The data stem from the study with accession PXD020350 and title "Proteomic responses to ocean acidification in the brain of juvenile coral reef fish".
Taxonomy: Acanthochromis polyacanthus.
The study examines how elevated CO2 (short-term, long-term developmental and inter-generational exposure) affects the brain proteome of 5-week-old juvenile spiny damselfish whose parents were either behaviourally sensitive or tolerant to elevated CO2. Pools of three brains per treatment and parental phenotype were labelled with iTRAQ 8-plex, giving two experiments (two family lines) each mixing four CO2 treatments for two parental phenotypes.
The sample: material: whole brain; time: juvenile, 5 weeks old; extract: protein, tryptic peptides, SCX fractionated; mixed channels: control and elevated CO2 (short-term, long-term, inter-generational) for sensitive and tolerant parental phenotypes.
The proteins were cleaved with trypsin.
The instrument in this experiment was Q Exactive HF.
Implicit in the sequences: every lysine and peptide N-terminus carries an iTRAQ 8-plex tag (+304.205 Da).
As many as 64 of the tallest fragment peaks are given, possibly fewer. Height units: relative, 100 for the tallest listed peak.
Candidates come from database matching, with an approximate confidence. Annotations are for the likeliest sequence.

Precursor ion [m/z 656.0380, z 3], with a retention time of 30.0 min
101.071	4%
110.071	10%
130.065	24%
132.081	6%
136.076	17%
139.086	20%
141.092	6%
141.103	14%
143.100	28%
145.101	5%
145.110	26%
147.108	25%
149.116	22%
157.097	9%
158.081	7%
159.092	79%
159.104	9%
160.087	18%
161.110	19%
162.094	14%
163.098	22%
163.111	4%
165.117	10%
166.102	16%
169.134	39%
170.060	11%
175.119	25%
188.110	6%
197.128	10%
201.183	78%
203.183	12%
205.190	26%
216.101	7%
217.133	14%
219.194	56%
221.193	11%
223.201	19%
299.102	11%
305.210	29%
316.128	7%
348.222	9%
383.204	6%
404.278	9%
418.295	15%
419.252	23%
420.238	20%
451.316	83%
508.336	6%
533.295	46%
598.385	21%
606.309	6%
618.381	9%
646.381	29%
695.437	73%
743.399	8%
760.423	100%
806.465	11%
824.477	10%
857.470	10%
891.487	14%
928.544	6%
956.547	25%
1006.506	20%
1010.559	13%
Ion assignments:
- Imm-W, 159.092
- int(PV-CO), 169.134
- int(PV), 197.128
- whole tag, 305.210
- int(WE), 316.128
- y3++, 348.222
- int(PVW), 383.204
- b1, 419.252
- y1, 451.316
- b2, 533.295
- y2, 598.385
- a3, 618.381
- b3, 646.381
- y3, 695.437
- b4-NH3, 743.399
- b4, 760.423
- y4-H2O, 806.465
- y4, 824.477
- b5, 857.470
- a6, 928.544
- b6, 956.547
- y5, 1010.559
Assignment: NNLNPVWEPFK
Confidence: secure, 99%
PTMs: only the fixed ones | Calculated mass: 1965.0934 Da | Precursor error: -0.6 ppm | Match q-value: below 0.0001 | Precursor neutral mass: 1965.092 Da | Order not fixed by the main ion series: none